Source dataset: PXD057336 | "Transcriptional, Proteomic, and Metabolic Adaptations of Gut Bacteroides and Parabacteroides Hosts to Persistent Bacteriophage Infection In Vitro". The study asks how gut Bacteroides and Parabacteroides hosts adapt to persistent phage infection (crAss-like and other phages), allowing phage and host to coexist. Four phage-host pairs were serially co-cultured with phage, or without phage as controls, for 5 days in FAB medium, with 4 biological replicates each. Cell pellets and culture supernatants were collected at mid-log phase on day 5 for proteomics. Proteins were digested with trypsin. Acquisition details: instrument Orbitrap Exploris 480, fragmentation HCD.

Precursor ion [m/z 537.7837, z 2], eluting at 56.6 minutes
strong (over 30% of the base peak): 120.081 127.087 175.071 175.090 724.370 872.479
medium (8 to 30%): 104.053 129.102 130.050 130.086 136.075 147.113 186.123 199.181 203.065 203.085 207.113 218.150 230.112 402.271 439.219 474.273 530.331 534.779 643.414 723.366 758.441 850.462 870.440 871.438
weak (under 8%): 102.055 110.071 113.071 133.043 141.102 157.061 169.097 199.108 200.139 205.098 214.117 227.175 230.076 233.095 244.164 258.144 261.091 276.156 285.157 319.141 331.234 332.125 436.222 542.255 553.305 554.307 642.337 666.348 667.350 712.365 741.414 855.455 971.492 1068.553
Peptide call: AMNDLQALAK (99%)
PTMs: none; Formula: C45H79N13O15S; Theoretical neutral mass: 1073.5539 Da; Error: -1.0 ppm; Cleavages seen: 8 of 9; Order not shown by the fragments: A1-M2
Peaks accounted for: y8 (872.479), a2 (175.090), y1 (147.113), y1-H2O (129.102), Imm-M (104.053), b2 (203.085), y7 (758.441), y6 (643.414), y1-NH3 (130.086), y5 (530.331), y4 (402.271), y2 (218.150), y8-NH3 (855.455), y7-NH3 (741.414), y2-H2O (200.139), y3 (331.234)
Likely interfering peptide: DSFGNIYEK (2+, m/z 536.75): b2 (203.065), y2 (276.156), y3 (439.219), y5 (666.348), y6 (723.366), y7 (870.440)